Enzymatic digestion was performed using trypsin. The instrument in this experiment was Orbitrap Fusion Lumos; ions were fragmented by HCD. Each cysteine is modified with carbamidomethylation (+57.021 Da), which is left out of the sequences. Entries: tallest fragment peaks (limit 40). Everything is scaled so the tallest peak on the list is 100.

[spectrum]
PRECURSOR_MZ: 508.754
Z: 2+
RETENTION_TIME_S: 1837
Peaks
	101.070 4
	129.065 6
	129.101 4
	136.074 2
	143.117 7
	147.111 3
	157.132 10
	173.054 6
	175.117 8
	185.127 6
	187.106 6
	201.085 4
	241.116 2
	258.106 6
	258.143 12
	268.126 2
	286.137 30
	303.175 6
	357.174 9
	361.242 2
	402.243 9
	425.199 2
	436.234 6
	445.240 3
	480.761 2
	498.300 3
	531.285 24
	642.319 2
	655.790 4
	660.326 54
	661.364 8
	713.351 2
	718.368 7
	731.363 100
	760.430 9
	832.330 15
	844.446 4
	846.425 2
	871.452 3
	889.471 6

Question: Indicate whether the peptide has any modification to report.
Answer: Modifications to report: none.

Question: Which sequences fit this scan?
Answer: DGLAEEVQR (prob. 99%)

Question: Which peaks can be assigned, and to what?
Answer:
731.363: y6+
660.326: y5+
286.137: b3+
531.285: y4+
258.143: a3+
157.132: int LA-CO
402.243: y3+
357.174: b4+
175.117: y1+
303.175: y2+
173.054: b2+
185.127: int LA
201.085: int AE
844.446: y7+
101.070: imm. Q
268.126: b3-H2O+
642.319: y5-H2O+
713.351: y6-H2O+

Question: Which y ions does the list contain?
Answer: y1, y2, y3, y4, y5, y6 and y7.

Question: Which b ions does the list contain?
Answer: b2, b3 and b4.